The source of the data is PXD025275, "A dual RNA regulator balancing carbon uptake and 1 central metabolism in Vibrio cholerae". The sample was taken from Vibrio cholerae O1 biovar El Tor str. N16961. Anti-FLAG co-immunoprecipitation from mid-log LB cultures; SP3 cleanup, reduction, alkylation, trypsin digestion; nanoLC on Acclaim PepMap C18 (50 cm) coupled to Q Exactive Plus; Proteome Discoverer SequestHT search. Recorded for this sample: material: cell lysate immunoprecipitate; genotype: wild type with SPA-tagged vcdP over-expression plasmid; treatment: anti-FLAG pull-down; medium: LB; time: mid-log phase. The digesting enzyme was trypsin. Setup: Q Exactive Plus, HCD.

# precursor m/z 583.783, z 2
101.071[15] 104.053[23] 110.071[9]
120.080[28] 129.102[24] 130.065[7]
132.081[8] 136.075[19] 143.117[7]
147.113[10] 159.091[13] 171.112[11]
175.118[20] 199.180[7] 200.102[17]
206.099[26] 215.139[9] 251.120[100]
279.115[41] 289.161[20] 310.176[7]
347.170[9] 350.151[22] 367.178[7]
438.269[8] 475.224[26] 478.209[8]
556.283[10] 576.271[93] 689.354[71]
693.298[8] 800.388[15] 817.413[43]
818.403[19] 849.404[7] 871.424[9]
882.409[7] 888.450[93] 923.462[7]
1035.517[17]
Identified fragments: 101.071 = Imm-Q, 104.053 = Imm-M, 120.080 = Imm-F, 175.118 = y1, 200.102 = int AQ, 215.139 = int IT, 251.120 = a2, 279.115 = b2, 289.161 = y2, 347.170 = int FAQ, 350.151 = b3, 475.224 = y4, 478.209 = b4, 576.271 = y5, 689.354 = y6, 800.388 = y7-NH3, 817.413 = y7, 871.424 = y8-NH3, 888.450 = y8, 1035.517 = y9
Best match: MFAQITGENR [99%]
PTMs: none; Theoretical neutral mass: 1165.5550 Da; Intensity explained: 76%; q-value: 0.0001; Protein's organism: Vibrio cholerae; Observed mass: 1165.551 Da